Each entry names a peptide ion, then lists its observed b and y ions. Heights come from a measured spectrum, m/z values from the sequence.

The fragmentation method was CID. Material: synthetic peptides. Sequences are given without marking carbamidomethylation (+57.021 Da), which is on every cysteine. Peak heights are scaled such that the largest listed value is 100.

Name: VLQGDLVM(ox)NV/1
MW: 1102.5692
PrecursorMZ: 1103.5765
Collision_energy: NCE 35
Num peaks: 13
341.218 1 b3
379.165 12 y3
478.233 15 y4
513.267 15 b5
591.317 18 y5
626.351 30 b6
706.344 5 y6
725.419 96 b7
763.365 36 y7
872.455 72 b8
891.424 56 y8
986.498 100 b9
1004.508 17 y9

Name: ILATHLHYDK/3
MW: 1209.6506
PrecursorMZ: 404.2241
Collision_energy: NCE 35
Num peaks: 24
131.574 1 y2++
147.113 1 y1
213.105 1 y3++
227.175 9 b2
262.140 1 y2
268.663 1 b5++
281.635 1 y4++
298.213 1 b3
325.205 1 b6++
338.177 1 y5++
393.735 1 b7++
406.706 1 y6++
425.203 1 y3
457.230 3 y7++
492.749 100 y8++
532.780 2 b9++
536.319 1 b5
549.291 17 y9++
562.262 1 y4
649.403 1 b6
675.346 1 y5
786.462 1 b7
812.405 1 y6
913.453 1 y7

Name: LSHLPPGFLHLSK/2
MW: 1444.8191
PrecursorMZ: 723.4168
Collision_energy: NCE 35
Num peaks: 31
234.145 1 y2
323.190 1 b6++
338.182 16 b3
347.229 1 y3
351.700 1 b7++
401.235 1 y7++
425.235 1 b8++
451.266 26 b4
484.288 1 y4
498.287 2 y9++
548.319 2 b5
550.306 1 b10++
554.829 1 y10++
597.372 1 y5
606.848 2 b11++
623.359 9 y11++
645.372 1 b6
650.364 4 b12++
666.875 6 y12++
702.393 3 b7
744.440 1 y6
801.462 2 y7
849.462 1 b8
898.515 4 y8
962.546 2 b9
995.567 100 y9
1099.605 2 b10
1108.651 6 y10
1212.689 2 b11
1245.710 1 y11
1299.721 1 b12

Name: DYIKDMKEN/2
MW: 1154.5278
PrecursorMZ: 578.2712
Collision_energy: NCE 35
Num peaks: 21
261.123 1 y4++
262.103 4 y2
279.098 35 b2
318.155 1 b5++
382.684 9 y6++
383.676 1 b6++
390.198 7 y3
392.182 9 b3
439.226 27 y7++
447.723 2 b7++
512.244 40 b8++
520.277 6 b4
521.239 100 y4
635.304 27 b5
636.266 48 y5
764.361 65 y6
766.344 16 b6
877.445 20 y7
894.439 14 b7
1023.482 7 b8
1040.508 1 y8

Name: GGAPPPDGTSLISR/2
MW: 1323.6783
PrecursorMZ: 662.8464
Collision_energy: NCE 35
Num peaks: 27
262.151 1 y2
283.140 1 b4
367.214 1 y7++
375.235 1 y3
380.193 1 b5
473.254 1 y9++
477.246 1 b6
488.319 1 y4
521.780 1 y10++
570.306 100 y11++
575.351 1 y5
592.273 1 b7
605.825 5 y12++
634.336 1 y13++
649.294 1 b8
676.399 1 y6
733.420 2 y7
750.342 1 b9
837.374 1 b10
848.447 1 y8
945.500 1 y9
950.458 1 b11
1042.553 5 y10
1063.542 1 b12
1139.605 1 y11
1150.574 1 b13
1210.643 1 y12

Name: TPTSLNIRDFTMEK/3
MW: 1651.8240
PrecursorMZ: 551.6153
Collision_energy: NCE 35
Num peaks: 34
199.108 8 b2
204.102 1 y3++
254.625 1 y4++
276.155 4 y2
300.155 1 b3
328.160 1 y5++
385.673 1 y6++
387.187 2 b4
407.196 1 y3
442.253 1 b8++
463.724 2 y7++
499.767 1 b9++
500.271 2 b5
508.244 7 y4
520.266 2 y8++
573.301 1 b10++
577.287 5 y9++
623.825 1 b11++
633.829 14 y10++
655.312 3 y5
677.345 33 y11++
689.345 2 b12++
727.869 100 y12++
753.867 2 b13++
770.339 1 y6
776.395 16 y13++
883.500 1 b8
926.440 1 y7
998.527 1 b9
1039.524 1 y8
1145.595 1 b10
1153.567 1 y9
1246.643 1 b11
1266.651 1 y10

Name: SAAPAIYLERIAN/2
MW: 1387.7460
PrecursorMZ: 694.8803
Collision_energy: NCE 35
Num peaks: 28
204.098 3 y2
230.114 2 b3
317.182 3 y3
327.166 1 b4
358.208 1 y6++
398.203 3 b5
473.283 13 y4
496.282 1 y8++
511.287 17 b6
536.793 22 b10++
580.327 100 y10++
593.335 34 b11++
602.326 16 y5
615.846 30 y11++
628.854 77 b12++
651.364 1 y12++
674.351 9 b7
715.410 13 y6
787.435 7 b8
878.473 37 y7
916.477 9 b9
991.557 6 y8
1062.594 1 y9
1072.579 12 b10
1159.647 10 y10
1185.663 28 b11
1230.684 1 y11
1256.700 10 b12